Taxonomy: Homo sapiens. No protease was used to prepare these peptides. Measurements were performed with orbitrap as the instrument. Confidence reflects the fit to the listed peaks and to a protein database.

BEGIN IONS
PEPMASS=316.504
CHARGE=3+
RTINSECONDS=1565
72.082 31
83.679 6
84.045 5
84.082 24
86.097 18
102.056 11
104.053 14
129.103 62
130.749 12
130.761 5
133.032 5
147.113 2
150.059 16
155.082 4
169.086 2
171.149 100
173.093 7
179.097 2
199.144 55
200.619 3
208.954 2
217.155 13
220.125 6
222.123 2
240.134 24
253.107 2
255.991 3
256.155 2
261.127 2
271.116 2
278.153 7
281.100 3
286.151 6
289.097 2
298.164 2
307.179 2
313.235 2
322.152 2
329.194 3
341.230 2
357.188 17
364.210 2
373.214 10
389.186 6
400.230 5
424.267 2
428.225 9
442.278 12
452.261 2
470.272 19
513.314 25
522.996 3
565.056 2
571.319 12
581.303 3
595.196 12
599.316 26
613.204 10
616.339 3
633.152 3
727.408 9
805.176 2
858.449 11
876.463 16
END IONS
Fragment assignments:
150.059 → y1+ +M
286.151 → b2+ +RE
357.188 → b3+ +A
179.097 → b3++
470.272 → b4+ +L
599.316 → b5+ +E
727.408 → b6+ +K
364.210 → b6++
452.261 → b4-H2O+
581.303 → b5-H2O+
329.194 → a3+
442.278 → a4+
571.319 → a5+
84.045 → immonium E-H2O
84.082 → immonium K-NH3
86.097 → immonium L/I
102.056 → immonium E
104.053 → immonium M
Potential peptides:
* REALEKAM (0.99)
Modifications: none | Share of listed intensity explained: 29% | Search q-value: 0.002 | Protein match: Angiomotin (AMOT, Q4VCS5) | Species: Homo sapiens | Observed mass: 946.490 Da | Order not fixed by the main ion series: R1-E2